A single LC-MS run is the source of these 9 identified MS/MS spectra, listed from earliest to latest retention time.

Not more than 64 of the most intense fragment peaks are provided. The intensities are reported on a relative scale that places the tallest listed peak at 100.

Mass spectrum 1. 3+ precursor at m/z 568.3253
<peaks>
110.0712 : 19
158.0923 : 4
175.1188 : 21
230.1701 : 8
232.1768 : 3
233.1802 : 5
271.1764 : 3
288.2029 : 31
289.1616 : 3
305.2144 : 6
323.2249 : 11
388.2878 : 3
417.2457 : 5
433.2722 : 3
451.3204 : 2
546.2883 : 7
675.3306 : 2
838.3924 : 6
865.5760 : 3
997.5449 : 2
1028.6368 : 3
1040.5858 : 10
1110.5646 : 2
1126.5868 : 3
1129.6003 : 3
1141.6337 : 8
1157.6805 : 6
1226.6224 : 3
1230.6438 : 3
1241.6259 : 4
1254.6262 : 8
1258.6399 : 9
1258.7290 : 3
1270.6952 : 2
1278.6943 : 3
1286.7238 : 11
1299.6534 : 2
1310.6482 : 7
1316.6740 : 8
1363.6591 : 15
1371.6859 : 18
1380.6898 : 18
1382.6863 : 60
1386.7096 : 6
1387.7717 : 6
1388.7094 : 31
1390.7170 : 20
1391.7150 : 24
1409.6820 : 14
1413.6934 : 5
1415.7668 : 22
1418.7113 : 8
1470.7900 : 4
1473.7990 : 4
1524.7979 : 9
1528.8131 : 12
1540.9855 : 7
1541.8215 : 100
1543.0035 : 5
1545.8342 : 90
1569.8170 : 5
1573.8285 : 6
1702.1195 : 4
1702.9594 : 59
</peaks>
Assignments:
* 175.1188 = y1 +R
* 288.2029 = y2 +I
* 417.2457 = y3 +E
* 546.2883 = y4 +E
* 675.3306 = y5 +E
* 838.3924 = y6 +Y
* 1270.6952 = y7 +K(+304.21)
* 433.2722 = b1 +(+304.21)-Q
* 865.5760 = b2 +K(+304.21)
* 1028.6368 = b3 +Y
* 1157.6805 = b4 +E
* 1286.7238 = b5 +E
* 1415.7668 = b6 +E
* 158.0923 = y1-NH3
* 271.1764 = y2-NH3
* 1258.7290 = a5
* 1387.7717 = a6
* 1702.9594 = precursor
* 305.2144 = whole tag
Leading candidate: (+304.21)-QK(+304.21)YEEEIR (very high, 99%)
Modifications: a TMTpro tag on the N-terminus and a TMTpro tag on K2
Formula: C63[13C]14H125N15[15N]4O23
Monoisotopic mass: 1701.9547 Da
Mass error: -0.4 ppm
Matched intensity: 26%
Bonds covered: 7 of 7
Taxon: Rattus norvegicus

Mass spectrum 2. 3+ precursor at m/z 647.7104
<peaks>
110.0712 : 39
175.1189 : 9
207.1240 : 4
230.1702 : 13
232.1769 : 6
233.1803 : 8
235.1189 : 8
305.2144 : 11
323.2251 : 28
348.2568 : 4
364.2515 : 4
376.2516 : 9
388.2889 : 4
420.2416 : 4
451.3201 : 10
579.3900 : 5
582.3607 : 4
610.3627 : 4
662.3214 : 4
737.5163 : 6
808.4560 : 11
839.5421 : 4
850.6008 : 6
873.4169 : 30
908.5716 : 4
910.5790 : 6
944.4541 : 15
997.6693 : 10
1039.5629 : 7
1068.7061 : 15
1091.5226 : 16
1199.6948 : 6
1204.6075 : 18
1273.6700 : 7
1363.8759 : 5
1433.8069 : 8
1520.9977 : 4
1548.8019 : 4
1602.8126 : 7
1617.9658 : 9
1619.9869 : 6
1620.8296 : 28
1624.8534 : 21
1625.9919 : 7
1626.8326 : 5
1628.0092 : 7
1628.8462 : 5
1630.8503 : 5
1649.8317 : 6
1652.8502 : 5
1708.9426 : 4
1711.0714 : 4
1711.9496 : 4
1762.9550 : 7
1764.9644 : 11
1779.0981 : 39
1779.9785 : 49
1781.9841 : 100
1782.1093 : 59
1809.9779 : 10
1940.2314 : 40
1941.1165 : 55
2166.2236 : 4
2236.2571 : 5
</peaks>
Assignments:
* 175.1189 = y1 +R
* 662.3214 = y6
* 873.4169 = y8 +PN
* 944.4541 = y9 +A
* 1091.5226 = y10 +F
* 1204.6075 = y11 +L
* 737.5163 = b1 +(+304.21)-K(+304.21)
* 850.6008 = b2 +L
* 997.6693 = b3 +F
* 1068.7061 = b4 +A
* 1941.1165 = precursor
* 305.2144 = whole tag
Leading candidate: (+304.21)-K(+304.21)LFAPNSQSGQR (very high, 99%)
Modifications: a TMTpro tag on the N-terminus and a TMTpro tag on K1
Formula: C73[13C]14H143N21[15N]4O24
Monoisotopic mass: 1940.1089 Da
Mass error: +0.2 ppm
Matched intensity: 23%
Bonds covered: 6 of 11
Taxon: Rattus norvegicus

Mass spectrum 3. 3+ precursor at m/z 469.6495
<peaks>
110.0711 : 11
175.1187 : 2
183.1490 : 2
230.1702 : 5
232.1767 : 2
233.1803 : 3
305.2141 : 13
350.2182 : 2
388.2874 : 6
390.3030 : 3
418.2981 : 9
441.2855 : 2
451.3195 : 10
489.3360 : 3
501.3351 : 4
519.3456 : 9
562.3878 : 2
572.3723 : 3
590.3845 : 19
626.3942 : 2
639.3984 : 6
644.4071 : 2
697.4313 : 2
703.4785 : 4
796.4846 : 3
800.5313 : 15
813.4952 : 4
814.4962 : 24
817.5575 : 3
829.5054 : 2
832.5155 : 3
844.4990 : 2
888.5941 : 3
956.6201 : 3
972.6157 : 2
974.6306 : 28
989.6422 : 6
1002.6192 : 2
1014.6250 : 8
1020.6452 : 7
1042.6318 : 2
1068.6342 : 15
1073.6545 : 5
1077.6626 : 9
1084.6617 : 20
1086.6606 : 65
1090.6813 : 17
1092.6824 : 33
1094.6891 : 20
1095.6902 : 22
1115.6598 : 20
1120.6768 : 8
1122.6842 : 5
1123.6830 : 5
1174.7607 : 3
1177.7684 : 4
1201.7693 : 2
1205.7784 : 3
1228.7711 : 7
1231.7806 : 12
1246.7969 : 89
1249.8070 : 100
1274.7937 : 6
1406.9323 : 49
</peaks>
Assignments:
* 451.3195 = y1 +K(+304.21)
* 817.5575 = y4 +PLR
* 888.5941 = y5 +A
* 989.6422 = y6 +T
* 418.2981 = b1 +(+304.21)-L
* 519.3456 = b2 +T
* 590.3845 = b3 +A
* 956.6201 = b6 +PLR
* 703.4785 = y3-NH3
* 972.6157 = y6-NH3
* 501.3351 = b2-H2O
* 572.3723 = b3-H2O
* 390.3030 = a1
* 562.3878 = a3
* 1406.9323 = precursor
* 305.2141 = whole tag
Leading candidate: (+304.21)-LTAPLRK(+304.21) (high, 90%)
Modifications: a TMTpro tag on the N-terminus and a TMTpro tag on K7
Formula: C52[13C]14H117N13[15N]4O15
Monoisotopic mass: 1405.9266 Da
Mass error: +0.0 ppm
Matched intensity: 19%
Bonds covered: 4 of 6
Taxon: Rattus norvegicus

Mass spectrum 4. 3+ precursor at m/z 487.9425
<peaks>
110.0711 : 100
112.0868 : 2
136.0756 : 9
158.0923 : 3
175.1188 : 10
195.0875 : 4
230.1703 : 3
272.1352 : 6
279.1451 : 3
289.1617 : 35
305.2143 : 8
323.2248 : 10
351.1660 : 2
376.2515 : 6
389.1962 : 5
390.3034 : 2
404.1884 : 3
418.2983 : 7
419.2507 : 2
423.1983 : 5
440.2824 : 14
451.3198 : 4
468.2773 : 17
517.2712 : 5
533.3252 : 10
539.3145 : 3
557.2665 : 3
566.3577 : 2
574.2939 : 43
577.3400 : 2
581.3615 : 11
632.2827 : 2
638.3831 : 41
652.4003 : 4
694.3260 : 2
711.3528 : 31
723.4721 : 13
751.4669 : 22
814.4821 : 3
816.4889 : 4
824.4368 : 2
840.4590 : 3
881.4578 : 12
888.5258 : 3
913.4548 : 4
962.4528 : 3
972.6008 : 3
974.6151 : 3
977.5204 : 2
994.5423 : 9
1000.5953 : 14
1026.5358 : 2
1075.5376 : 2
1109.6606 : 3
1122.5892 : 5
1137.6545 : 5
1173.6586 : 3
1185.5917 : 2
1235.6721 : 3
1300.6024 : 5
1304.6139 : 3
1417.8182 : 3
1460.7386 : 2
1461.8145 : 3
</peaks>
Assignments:
* 175.1188 = y1 +R
* 289.1617 = y2 +N
* 404.1884 = y3 +D
* 517.2712 = y4 +L
* 574.2939 = y5 +G
* 711.3528 = y6 +H
* 824.4368 = y7 +L
* 881.4578 = y8 +G
* 994.5423 = y9 +L
* 468.2773 = b1 +(+304.21)-Y
* 581.3615 = b2 +L
* 638.3831 = b3 +G
* 751.4669 = b4 +L
* 888.5258 = b5 +H
* 1173.6586 = b8 +GLD
* 158.0923 = y1-NH3
* 272.1352 = y2-NH3
* 557.2665 = y5-NH3
* 694.3260 = y6-NH3
* 977.5204 = y9-NH3
* 440.2824 = a1
* 723.4721 = a4
* 1461.8145 = precursor
* 195.0875 = int(HG)
* 423.1983 = int(HGLD)
* 110.0711 = imm. H
* 112.0868 = imm. R-NH3
* 136.0756 = imm. Y
* 305.2143 = whole tag
Leading candidate: (+304.21)-YLGLHGLDNR (very high, 99%)
Modifications: a TMTpro tag on the N-terminus
Formula: C59[13C]7H105N17[15N]2O18
Monoisotopic mass: 1460.8061 Da
Mass error: -0.3 ppm
Matched intensity: 75%
Bonds covered: 9 of 9
Taxon: Rattus norvegicus

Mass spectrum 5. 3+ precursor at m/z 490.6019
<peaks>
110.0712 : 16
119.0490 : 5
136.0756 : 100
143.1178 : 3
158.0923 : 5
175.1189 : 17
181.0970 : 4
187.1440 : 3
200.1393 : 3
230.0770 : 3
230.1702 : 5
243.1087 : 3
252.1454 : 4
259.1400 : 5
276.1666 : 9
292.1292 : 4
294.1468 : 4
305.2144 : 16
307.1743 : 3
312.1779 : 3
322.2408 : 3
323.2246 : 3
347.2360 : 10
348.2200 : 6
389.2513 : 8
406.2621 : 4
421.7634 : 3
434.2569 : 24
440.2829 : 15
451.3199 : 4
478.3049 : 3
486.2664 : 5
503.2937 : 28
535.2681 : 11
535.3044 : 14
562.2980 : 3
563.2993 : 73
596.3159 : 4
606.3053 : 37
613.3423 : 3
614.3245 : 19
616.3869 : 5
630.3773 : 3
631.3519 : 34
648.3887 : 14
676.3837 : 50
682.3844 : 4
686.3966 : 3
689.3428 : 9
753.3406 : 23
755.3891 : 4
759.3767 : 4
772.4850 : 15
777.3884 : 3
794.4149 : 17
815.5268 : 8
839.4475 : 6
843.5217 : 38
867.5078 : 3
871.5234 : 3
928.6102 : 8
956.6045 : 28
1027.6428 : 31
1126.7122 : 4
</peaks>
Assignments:
* 175.1189 = y1 +R
* 276.1666 = y2 +T
* 389.2513 = y3 +L
* 503.2937 = y4 +N
* 631.3519 = y5 +Q
* 794.4149 = y6 +Y
* 434.2569 = b1 +(+304.21)-E
* 563.2993 = b2 +E
* 676.3837 = b3 +L
* 839.4475 = b4 +Y
* 158.0923 = y1-NH3
* 259.1400 = y2-NH3
* 486.2664 = y4-NH3
* 613.3423 = y5-H2O
* 614.3245 = y5-NH3
* 307.1743 = y5-H2O++
* 777.3884 = y6-NH3
* 406.2621 = a1
* 535.3044 = a2
* 648.3887 = a3
* 243.1087 = int(QN)
* 292.1292 = int(YQ)
* 136.0756 = imm. Y
* 305.2144 = whole tag
Leading candidate: (+304.21)-EELYQNLTR (very high, 99%)
Modifications: a TMTpro tag on the N-terminus
Formula: C58[13C]7H105N15[15N]2O21
Monoisotopic mass: 1468.7846 Da
Mass error: -0.5 ppm
Matched intensity: 57%
Bonds covered: 8 of 8

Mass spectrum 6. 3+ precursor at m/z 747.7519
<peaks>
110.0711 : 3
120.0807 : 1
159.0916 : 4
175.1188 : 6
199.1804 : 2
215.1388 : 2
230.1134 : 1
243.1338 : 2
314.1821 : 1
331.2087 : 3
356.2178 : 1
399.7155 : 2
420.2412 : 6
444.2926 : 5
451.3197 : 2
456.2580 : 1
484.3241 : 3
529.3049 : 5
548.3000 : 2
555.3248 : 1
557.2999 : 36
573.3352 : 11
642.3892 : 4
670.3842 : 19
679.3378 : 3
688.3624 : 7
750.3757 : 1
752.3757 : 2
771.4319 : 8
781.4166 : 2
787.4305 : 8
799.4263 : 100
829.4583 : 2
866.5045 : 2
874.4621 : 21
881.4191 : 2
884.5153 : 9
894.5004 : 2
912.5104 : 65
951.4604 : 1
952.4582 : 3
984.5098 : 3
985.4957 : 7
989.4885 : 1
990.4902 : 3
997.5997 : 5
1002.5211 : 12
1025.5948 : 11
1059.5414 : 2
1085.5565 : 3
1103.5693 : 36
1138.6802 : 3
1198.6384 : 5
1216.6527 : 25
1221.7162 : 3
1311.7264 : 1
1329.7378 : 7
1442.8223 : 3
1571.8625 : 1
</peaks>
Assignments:
* 175.1188 = y1 +R
* 331.2087 = y3 +GV
* 444.2926 = y4 +I
* 573.3352 = y5 +E
* 688.3624 = y6 +D
* 787.4305 = y7 +V
* 874.4621 = y8 +S
* 1002.5211 = y9 +Q
* 1103.5693 = y10 +T
* 1216.6527 = y11 +L
* 1329.7378 = y12 +I
* 1442.8223 = y13 +L
* 1571.8625 = y14 +E
* 420.2412 = b1 +(+304.21)-D
* 557.2999 = b2 +H
* 670.3842 = b3 +L
* 799.4263 = b4 +E
* 912.5104 = b5 +L
* 1025.5948 = b6 +I
* 1138.6802 = b7 +L
* 314.1821 = y3-NH3
* 555.3248 = y5-H2O
* 984.5098 = y9-H2O
* 985.4957 = y9-NH3
* 1085.5565 = y10-H2O
* 1198.6384 = y11-H2O
* 1311.7264 = y12-H2O
* 781.4166 = b4-H2O
* 894.5004 = b5-H2O
* 1221.7162 = b8-H2O
* 529.3049 = a2
* 642.3892 = a3
* 771.4319 = a4
* 884.5153 = a5
* 997.5997 = a6
* 215.1388 = int(LT)
* 230.1134 = int(TQ)
* 243.1338 = int(LE)
* 356.2178 = int(LEL)
* 110.0711 = imm. H
Leading candidate: (+304.21)-DHLELILTQSVDEIGVR (very high, 99%)
Modifications: a TMTpro tag on the N-terminus
Formula: C92[13C]7H166N24[15N]2O32
Monoisotopic mass: 2240.2337 Da
Mass error: +0.1 ppm
Matched intensity: 92%
Bonds covered: 15 of 16
Looks chimeric with: (+304.21)-DAGMAEAWLC(+57.02)SQEPLVR (3+, m/z 746.37): y4 484.3241, b3 548.3000, b4 679.3378, b5 750.3757

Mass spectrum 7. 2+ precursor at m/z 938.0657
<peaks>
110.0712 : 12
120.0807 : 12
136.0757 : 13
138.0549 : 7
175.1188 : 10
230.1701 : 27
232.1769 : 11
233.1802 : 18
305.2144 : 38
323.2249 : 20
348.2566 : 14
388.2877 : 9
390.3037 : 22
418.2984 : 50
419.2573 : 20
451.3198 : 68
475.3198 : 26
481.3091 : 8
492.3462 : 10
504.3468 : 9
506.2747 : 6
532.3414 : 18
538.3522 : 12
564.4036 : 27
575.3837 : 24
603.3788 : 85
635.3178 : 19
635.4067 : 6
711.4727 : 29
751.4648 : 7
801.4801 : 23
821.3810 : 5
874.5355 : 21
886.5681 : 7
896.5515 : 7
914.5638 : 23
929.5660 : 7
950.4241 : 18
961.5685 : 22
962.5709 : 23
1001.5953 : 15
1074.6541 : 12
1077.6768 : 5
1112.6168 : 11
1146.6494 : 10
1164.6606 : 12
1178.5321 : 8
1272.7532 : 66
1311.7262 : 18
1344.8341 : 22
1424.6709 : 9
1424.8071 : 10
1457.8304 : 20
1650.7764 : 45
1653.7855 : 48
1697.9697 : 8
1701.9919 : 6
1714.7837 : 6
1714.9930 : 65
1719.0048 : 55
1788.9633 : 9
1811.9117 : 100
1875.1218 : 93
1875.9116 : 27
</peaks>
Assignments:
* 451.3198 = y1 +K(+304.21)
* 564.4036 = y2 +L
* 711.4727 = y3 +F
* 874.5355 = y4 +Y
* 961.5685 = y5 +S
* 1074.6541 = y6 +I
* 1272.7532 = y8 +PT
* 1457.8304 = y10 +GQ
* 418.2984 = b1 +(+304.21)-I
* 475.3198 = b2 +G
* 603.3788 = b3 +Q
* 801.4801 = b5 +PT
* 914.5638 = b6 +I
* 1001.5953 = b7 +S
* 1164.6606 = b8 +Y
* 1311.7262 = b9 +F
* 1424.8071 = b10 +L
* 896.5515 = b6-H2O
* 1146.6494 = b8-H2O
* 390.3037 = a1
* 575.3837 = a3
* 886.5681 = a6
* 1875.1218 = precursor
* 120.0807 = imm. F
* 136.0757 = imm. Y
* 305.2144 = whole tag
* 962.5709 = y5 isotope
Leading candidate: (+304.21)-IGQPTISYFLK(+304.21) (very high, 99%)
Modifications: a TMTpro tag on the N-terminus and a TMTpro tag on K11
Formula: C77[13C]14H145N15[15N]4O22
Monoisotopic mass: 1874.1163 Da
Mass error: +0.3 ppm
Matched intensity: 53%
Bonds covered: 9 of 10
Taxon: Rattus norvegicus

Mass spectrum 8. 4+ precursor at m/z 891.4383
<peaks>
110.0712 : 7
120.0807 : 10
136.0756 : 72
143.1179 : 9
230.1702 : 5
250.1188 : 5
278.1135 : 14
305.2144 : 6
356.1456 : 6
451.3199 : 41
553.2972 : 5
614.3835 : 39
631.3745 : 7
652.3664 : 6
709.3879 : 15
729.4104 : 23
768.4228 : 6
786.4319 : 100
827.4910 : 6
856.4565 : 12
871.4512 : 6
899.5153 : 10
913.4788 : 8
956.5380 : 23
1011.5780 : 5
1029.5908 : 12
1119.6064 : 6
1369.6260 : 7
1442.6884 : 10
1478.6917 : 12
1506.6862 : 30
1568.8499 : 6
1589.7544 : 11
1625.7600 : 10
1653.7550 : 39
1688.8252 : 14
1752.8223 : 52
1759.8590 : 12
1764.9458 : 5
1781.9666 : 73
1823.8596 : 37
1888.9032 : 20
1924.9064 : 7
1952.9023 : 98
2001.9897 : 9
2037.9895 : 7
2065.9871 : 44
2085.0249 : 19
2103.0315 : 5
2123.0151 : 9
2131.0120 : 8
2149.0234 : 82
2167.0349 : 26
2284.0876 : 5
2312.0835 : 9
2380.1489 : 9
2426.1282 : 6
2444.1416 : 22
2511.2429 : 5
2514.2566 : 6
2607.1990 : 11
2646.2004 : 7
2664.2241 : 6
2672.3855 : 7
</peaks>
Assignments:
* 451.3199 = y1 +K(+304.21)
* 614.3835 = y2 +Y
* 729.4104 = y3 +D
* 786.4319 = y4 +G
* 899.5153 = y5 +I
* 956.5380 = y6 +G
* 1119.6064 = y7 +Y
* 553.2972 = b2 +(+304.21)-TM(+15.99)
* 652.3664 = b3 +V
* 709.3879 = b4 +G
* 856.4565 = b5 +F
* 913.4788 = b6 +G
* 1369.6260 = b10
* 1506.6862 = b11 +H
* 1653.7550 = b12 +F
* 1752.8223 = b13 +V
* 1823.8596 = b14 +A
* 1952.9023 = b15 +E
* 2065.9871 = b16 +L
* 2167.0349 = b17 +T
* 2444.1416 = b19 +YN
* 2607.1990 = b20 +Y
* 2664.2241 = b21 +G
* 768.4228 = y4-H2O
* 1442.6884 = b11-CH4SO
* 1589.7544 = b12-CH4SO
* 1688.8252 = b13-CH4SO
* 1759.8590 = b14-CH4SO
* 1888.9032 = b15-CH4SO
* 2001.9897 = b16-CH4SO
* 2103.0315 = b17-CH4SO
* 2149.0234 = b17-H2O
* 2312.0835 = b18-H2O
* 2380.1489 = b19-CH4SO
* 2426.1282 = b19-H2O
* 2646.2004 = b21-H2O
* 1478.6917 = a11
* 1625.7600 = a12
* 1924.9064 = a15
* 2037.9895 = a16
* 250.1188 = int(YN-CO)
* 278.1135 = int(YN)
* 110.0712 = imm. H
* 120.0807 = imm. F
* 136.0756 = imm. Y
* 305.2144 = whole tag
Leading candidate: (+304.21)-TM(+15.99)VGFGPEDDHFVAELTYNYGIGDYK(+304.21) (very high, 99%)
Modifications: a TMTpro tag on the N-terminus, oxidation on M2 and a TMTpro tag on K26
Formula: C150[13C]14H238N32[15N]4O50S
Monoisotopic mass: 3561.7259 Da
Mass error: -0.5 ppm
Matched intensity: 83%
Bonds covered: 20 of 25
Taxon: Rattus norvegicus

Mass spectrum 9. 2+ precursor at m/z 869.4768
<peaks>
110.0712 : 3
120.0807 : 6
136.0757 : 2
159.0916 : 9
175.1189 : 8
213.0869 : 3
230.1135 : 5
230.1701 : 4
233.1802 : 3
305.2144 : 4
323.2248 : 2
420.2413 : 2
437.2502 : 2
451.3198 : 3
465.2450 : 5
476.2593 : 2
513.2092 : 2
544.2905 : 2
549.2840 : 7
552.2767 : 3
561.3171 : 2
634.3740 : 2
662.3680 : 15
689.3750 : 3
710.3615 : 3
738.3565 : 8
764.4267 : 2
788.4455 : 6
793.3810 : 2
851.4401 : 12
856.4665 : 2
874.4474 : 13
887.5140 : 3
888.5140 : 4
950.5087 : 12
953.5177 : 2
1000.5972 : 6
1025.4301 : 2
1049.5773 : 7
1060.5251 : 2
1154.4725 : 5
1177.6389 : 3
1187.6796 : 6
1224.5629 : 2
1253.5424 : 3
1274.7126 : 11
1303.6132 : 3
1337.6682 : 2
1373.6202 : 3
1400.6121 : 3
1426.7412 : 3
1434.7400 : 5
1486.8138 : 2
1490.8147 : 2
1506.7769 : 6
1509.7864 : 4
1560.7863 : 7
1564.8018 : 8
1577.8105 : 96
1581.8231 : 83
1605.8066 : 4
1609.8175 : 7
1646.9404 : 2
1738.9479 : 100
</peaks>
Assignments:
* 175.1189 = y1 +R
* 561.3171 = y4 +C(+57.02)LL
* 689.3750 = y5 +Q
* 788.4455 = y6 +V
* 887.5140 = y7 +V
* 1000.5972 = y8 +L
* 465.2450 = b1 +(+304.21)-C(+57.02)
* 552.2767 = b2 +S
* 738.3565 = b3 +W
* 851.4401 = b4 +L
* 950.5087 = b5 +V
* 1049.5773 = b6 +V
* 1177.6389 = b7 +Q
* 1337.6682 = b8 +C(+57.02)
* 544.2905 = y4-NH3
* 437.2502 = a1
* 710.3615 = a3
* 159.0916 = imm. W
* 305.2144 = whole tag
Leading candidate: (+304.21)-C(+57.02)SWLVVQC(+57.02)LLR (very high, 99%)
Modifications: a TMTpro tag on the N-terminus, carbamidomethylation on C1 and carbamidomethylation on C8
Formula: C71[13C]7H129N19[15N]2O19S2
Monoisotopic mass: 1736.9391 Da
Mass error: -0.0 ppm
Matched intensity: 18%
Bonds covered: 9 of 10

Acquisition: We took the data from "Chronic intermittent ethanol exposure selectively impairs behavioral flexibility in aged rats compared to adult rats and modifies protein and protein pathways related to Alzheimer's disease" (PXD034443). organism=Rattus norvegicus. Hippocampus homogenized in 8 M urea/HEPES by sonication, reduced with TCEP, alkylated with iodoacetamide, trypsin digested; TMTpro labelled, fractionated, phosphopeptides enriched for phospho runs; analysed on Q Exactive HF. The sample: material: hippocampus; time: aged (70 weeks old at start); tmt mix: ethanol gavage and water gavage rats; fraction: 22. Proteins were digested with trypsin. Tandem mass spectra were obtained on Q Exactive HF.